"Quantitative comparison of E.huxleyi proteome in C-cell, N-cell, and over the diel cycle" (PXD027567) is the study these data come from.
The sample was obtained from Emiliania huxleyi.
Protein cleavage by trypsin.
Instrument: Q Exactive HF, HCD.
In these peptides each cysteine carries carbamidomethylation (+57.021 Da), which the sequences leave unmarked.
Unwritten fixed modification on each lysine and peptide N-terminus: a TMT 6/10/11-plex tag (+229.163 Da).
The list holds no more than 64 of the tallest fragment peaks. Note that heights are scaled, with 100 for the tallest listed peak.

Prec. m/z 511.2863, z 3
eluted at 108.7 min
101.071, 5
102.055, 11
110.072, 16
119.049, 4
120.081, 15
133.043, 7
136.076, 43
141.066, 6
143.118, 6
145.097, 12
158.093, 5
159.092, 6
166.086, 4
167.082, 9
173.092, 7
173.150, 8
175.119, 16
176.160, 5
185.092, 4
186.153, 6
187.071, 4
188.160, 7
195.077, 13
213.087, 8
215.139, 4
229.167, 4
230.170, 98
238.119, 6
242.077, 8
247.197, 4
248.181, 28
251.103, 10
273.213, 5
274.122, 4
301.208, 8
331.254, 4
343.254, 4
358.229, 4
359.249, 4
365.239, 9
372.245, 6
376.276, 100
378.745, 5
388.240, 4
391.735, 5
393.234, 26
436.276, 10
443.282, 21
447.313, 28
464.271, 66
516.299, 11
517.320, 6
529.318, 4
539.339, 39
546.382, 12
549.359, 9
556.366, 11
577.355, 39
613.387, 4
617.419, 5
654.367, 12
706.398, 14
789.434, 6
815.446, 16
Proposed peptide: YAIETADYK - secure, 99%
Chemical formula: C65[13C]8H112N12[15N]2O21 | Theoretical neutral mass: 1530.8336 Da | Mass error: +2.3 ppm | Share of listed intensity explained: 57% | Bond coverage: 7 of 8 | Protein: Uncharacterized protein (EMIHUDRAFT_447695, R1EIN3) | Location: 173-181 | Protein's organism: Emiliania huxleyi | Order not fixed by the main ion series: T5-A6
Peak annotations: imm(E) = 102.055, imm(Y) = 136.076, internal TA-CO = 145.097, internal TA = 173.092, internal AD = 187.071, cleaved tag = 230.170, y(1)-NH3 = 359.249, a(1) = 365.239, y(1) = 376.276, b(1) = 393.234, a(2) = 436.276, b(2) = 464.271, y(2) = 539.339, a(3) = 549.359, b(3) = 577.355, y(3) = 654.367, b(4) = 706.398, b(5)-H2O = 789.434